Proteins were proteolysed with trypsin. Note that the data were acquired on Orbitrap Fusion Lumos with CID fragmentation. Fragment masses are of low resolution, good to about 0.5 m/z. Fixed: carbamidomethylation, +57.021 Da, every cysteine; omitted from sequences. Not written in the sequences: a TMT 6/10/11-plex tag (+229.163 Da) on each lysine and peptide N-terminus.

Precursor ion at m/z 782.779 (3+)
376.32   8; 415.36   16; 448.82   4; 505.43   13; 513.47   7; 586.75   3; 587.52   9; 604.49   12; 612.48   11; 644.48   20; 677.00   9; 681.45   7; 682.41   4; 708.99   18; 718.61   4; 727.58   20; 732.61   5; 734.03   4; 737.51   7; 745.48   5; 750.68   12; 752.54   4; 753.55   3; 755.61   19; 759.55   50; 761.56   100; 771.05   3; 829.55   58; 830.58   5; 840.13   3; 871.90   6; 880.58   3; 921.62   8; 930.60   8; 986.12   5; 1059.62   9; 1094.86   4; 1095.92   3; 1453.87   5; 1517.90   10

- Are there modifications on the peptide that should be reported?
  Modified: yes (oxidation on M6).

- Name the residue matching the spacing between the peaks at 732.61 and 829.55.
  The gap amounts to 96.94; the matching residue is proline (P) at residue mass 97.05.

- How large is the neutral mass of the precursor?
  Result 2345.315 Da; calc: (m/z − 1.00728) × 3.

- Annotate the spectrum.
  y1+ +K at 376.32 | y2+ +E at 505.43 | y3+ +V at 604.49 | y4+ +Q at 732.61 | y5+ +P at 829.55 | y5++ at 415.36 | y6+ +T at 930.60 | y7+ +E at 1059.62 | y13++ at 880.58 | b1+ +K at 587.52 | b4++ +PLV at 448.82 | b5++ +E at 513.47 | b7++ +M(+15.99)D at 644.48 | b8++ +E at 708.99 | b9+ +T at 1517.90 | b9++ at 759.55 | b12++ +PQV at 921.62 | b13++ +E at 986.12 | b9-H2O++ at 750.68 | y5+ isotope at 830.58

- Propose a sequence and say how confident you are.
  KPLVEM(+15.99)DETPQVEK (almost certain)

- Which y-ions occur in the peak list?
  y1, y2, y3, y4, y5, y6, y7 and y13.

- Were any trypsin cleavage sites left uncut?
  None.